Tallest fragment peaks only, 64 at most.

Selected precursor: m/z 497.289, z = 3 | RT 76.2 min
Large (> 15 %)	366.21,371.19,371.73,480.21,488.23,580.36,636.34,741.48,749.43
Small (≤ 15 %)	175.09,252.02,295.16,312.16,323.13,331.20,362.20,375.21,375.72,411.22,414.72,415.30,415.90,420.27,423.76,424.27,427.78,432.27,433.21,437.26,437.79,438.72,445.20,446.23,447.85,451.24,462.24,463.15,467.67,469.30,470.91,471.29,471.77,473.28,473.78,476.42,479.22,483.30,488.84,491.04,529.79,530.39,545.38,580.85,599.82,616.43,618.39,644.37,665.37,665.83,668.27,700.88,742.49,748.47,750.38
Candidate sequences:
- (tmtpro)-DDTLPVLTGVR (very high)
Calculated monoisotopic mass: 1488.8472 Da
Share of listed intensity explained: 54%
Bond coverage: 8 of 10
Stretches of unproven order: D2-T3, G9-V10
Annotated peaks:
ion	m/z
y1 +R	175.09
y3 +GV	331.20
y4 +T	432.27
y5 +L	545.38
y6 +V	644.37
y7 +P	741.48
y7^2+	371.19
y8^2+ +L	427.78
b1 +(tmtpro)-D	420.27
b3 +DT	636.34
b4 +L	749.43
b4^2+	375.21
b6^2+ +PV	473.28
b7^2+ +L	529.79
b8^2+ +T	580.36
y4 13C	433.21
y7 13C	742.49
b4 13C	750.38

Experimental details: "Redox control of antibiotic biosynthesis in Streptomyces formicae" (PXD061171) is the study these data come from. The sample was prepared from Streptomyces formicae. The sample: material: whole-cell biomass; medium: SFM agar; time: 5 days growth. The protease here was trypsin. MS instrument: Orbitrap Eclipse | fragmentation: CID. Fragment masses are of low resolution, good to about 0.5 m/z.